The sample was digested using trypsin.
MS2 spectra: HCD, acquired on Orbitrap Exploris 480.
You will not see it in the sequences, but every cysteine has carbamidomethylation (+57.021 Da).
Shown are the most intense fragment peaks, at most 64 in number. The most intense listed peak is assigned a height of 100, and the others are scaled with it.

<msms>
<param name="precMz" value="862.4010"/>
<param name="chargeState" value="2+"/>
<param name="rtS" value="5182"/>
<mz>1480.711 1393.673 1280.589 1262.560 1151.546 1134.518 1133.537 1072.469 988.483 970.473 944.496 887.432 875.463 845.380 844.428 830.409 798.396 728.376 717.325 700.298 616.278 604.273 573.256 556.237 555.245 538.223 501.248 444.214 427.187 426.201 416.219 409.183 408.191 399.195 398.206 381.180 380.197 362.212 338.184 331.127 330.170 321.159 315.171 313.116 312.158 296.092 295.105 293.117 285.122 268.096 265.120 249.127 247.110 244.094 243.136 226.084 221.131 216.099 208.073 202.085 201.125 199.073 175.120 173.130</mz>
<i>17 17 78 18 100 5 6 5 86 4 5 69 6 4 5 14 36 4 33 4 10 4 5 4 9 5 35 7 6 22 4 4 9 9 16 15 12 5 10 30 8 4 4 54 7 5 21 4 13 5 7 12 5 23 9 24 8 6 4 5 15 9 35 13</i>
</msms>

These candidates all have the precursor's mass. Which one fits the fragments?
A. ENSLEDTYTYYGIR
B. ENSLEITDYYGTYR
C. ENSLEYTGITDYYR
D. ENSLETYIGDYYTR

C, peptide ENSLEYTGITDYYR.

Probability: 0.99
Fragment assignments:
y1 175.120
y2 338.184
y3 501.248
y4 616.278
y5 717.325
y6 830.409
y7 887.432
y8 988.483
y9 1151.546
y10 1280.589
y11 1393.673
y12 1480.711
b2 244.094
b3 331.127
b4 444.214
b5 573.256
y2-NH3 321.159
y5-NH3 700.298
y8-H2O 970.473
y9-H2O 1133.537
y9-NH3 1134.518
b2-H2O 226.084
b3-H2O 313.116
b4-H2O 426.201
b4-NH3 427.187
b5-H2O 555.245
a2 216.099
a4 416.219
int SL-CO 173.130
int SL 201.125
int NS 202.085
int LE 243.136
int YT-H2O 247.110
int YT 265.120
int EY 293.117
int SLE-H2O 312.158
int NSL 315.171
int SLE 330.170